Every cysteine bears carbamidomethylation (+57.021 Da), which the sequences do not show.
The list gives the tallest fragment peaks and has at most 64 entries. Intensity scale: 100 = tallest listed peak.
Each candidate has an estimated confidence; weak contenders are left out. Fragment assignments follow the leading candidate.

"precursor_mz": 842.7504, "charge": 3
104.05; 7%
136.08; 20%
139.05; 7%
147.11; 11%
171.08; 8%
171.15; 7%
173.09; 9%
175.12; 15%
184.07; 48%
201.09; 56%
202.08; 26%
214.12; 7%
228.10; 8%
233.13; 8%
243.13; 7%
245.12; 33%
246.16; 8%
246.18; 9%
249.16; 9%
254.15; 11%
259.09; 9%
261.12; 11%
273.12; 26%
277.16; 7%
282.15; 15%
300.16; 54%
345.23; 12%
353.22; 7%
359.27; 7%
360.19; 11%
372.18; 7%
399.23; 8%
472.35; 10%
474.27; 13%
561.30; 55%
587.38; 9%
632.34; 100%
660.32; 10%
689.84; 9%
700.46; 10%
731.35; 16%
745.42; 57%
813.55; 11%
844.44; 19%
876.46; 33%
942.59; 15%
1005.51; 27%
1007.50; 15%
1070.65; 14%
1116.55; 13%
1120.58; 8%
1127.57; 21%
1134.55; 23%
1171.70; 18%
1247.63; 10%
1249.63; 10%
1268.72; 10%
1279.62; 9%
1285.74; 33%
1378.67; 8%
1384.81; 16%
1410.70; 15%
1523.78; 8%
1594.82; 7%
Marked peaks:
| m/z | ion |
|---|---|
| 632.34 | y6 |
| 745.42 | y7 |
| 561.30 | y5 |
| 300.16 | int. EVA |
| 184.07 | b3-H2O |
| 245.12 | a4 |
| 876.46 | y8 |
| 1005.51 | y9 |
| 273.12 | b4 |
| 202.08 | b3 |
| 1134.55 | y10 |
| 1127.57 | y19²⁺ |
| 136.08 | immonium Y |
| 731.35 | int. PYVYHA |
| 175.12 | y1 |
| 1410.70 | y12 |
| 282.15 | int. EVA-H2O |
| 1116.55 | b11 |
| 474.27 | y4 |
| 345.23 | y3 |
| 261.12 | int. PY |
| 360.19 | int. PYV |
| 1247.63 | y11 |
| 660.32 | int. PYVYH |
| 249.16 | int. IY-CO |
| 259.09 | int. EE |
| 1279.62 | b12 |
| 1523.78 | y13 |
| 233.13 | int. PY-CO |
| 246.16 | y2 |
| 1594.82 | y14 |
| 277.16 | int. IY |
| 243.13 | int. LE |
| 104.05 | immonium M |
| 372.18 | int. LEE |
Shortlist:
- GSGAPYVYHAIYLEEMIASEVAR	high
Error: +1.3 ppm
Explained intensity: 67%
Bonds covered: 16 of 22
Taxon: Homo sapiens

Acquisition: The specimen is from Homo sapiens. Sample conditions: material: bladder tissue; method: LC-MS/MS, Q Exactive HF. Fragmentation: HCD.